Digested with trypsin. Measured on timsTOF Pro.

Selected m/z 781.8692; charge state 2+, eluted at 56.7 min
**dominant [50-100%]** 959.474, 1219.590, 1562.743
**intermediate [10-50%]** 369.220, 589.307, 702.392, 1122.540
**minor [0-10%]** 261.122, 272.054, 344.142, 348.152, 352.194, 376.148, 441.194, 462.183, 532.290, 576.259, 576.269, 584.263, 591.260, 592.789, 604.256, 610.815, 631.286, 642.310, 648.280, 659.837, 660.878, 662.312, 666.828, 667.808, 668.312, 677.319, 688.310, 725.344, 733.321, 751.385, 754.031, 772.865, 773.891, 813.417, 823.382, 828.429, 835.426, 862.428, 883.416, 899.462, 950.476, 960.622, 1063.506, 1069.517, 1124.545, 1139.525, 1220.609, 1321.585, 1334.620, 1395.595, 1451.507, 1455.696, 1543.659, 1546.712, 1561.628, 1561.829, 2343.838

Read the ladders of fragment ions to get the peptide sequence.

The precursor sits at m/z 781.8692 with charge 2+, so the neutral mass is 1561.724 Da.

Here is the y series, read from the C-terminus and starting from water plus a proton (19.018):
y? 369.220: +350.202 = residues left unassigned
y? 532.290: +163.070 = Y
y? 589.307: +57.017 = G
y? 702.392: +113.085 = L/I
y? 862.428: +160.036 = C(+57.02)
y? 959.474: +97.046 = P
y? 1122.540: +163.066 = Y
y? 1219.590: +97.050 = P
y? 1334.620: +115.030 = D
From the last y ion to the whole peptide (MH+): 228.11 = a gap that fits D + L/I, or E + V, or M + P (order open)

With a proton (1.007) as the starting point, the b ladder from the N-terminus reads:
b? 344.142: +343.135 = residues left unassigned
b? 441.194: +97.052 = P
b? 604.256: +163.062 = Y

Putting the steps together: <228.11>DPYPC(+57.02)LGY<350.202>. This is not a full sequence. Read L as L or I.

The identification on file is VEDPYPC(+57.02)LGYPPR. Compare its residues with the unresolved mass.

VE accounts for the 228.11 gap (calc. 228.111).
PPR accounts for the 350.202 gap (calc. 350.207).
The whole peptide comes to 1561.724 Da, against 1561.724 measured.

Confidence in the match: 0.99
Peaks accounted for:
PY internal	261.122
b3	344.142
y3-NH3	352.194
y3	369.220
DPY internal	376.148
b4	441.194
y4	532.290
a5	576.269
y5	589.307
PC(+57.02)LGY internal	591.260
b5	604.256
PYPC(+57.02)L internal	631.286
y11 2+	667.808
y11 2+ isotope	668.312
PYPC(+57.02)LG internal	688.310
y6	702.392
parent-H2O 2+	772.865
y7	862.428
y8	959.474
y9	1122.540
y10	1219.590
y11	1334.620